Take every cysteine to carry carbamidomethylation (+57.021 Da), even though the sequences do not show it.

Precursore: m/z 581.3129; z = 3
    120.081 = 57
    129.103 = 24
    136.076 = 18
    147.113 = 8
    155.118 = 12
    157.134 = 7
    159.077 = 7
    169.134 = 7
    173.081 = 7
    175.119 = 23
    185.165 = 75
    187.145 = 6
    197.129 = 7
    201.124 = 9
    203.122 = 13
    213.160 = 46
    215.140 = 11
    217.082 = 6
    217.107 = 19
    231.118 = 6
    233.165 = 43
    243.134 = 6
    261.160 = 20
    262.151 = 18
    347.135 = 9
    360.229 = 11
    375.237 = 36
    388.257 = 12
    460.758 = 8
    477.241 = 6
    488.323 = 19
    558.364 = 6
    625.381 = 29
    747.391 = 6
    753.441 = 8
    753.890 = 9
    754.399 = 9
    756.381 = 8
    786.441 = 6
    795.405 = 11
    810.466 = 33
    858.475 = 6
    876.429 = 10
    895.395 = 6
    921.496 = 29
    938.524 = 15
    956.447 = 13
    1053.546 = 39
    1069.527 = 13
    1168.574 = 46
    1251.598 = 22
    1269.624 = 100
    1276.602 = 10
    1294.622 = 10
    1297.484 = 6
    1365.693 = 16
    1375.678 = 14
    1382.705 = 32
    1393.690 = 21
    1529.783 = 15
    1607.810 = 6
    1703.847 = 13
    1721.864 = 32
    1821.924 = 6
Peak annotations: 120.081 is immonium F, 175.119 is y1, 185.165 is a2, 187.145 is internal-LT-CO, 197.129 is internal-LT-H2O, 201.124 is internal-LS, 213.160 is b2, 215.140 is internal-LT, 217.082 is internal-TD, 233.165 is internal-LF-CO, 261.160 is internal-LF, 262.151 is y2, 360.229 is b3, 375.237 is y3, 460.758 is y8-H2O^2, 488.323 is y4, 625.381 is y5, 753.441 is y6, 756.381 is y13-H2O^2, 810.466 is y7, 921.496 is y8-NH3, 938.524 is y8, 1053.546 is y9, 1168.574 is y10, 1251.598 is y11-H2O, 1269.624 is y11, 1365.693 is y12-NH3, 1382.705 is y12, 1529.783 is y13
Hits:
  VLFLTDDQGQHILSR, probability 0.99
Modifications: none
Elemental formula: C77H124N22O24
Calculated mass: 1740.9159 Da
Mass error: +0.6 ppm
Matched intensity: 68%
Bonds covered: 13 of 14
Species: Sordaria macrospora
Neutral mass: 1740.917 Da
Order not shown by the fragments: V1-L2

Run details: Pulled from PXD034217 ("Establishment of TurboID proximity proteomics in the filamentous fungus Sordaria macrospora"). The sample analysed here came from Sordaria macrospora. Recorded for this sample: material: mycelium; medium: Sordaria Westergaard's medium with 50 nM biotin and 40 mg/L arginine; time: 4 days growth; treatment: biotin boost 10 µM, 30 min; extract: biotin affinity purification (Strep-Tactin). Protease used: trypsin. Instrument used: Q Exactive HF. Charge deconvolution was applied to those fragments whose charge was readable.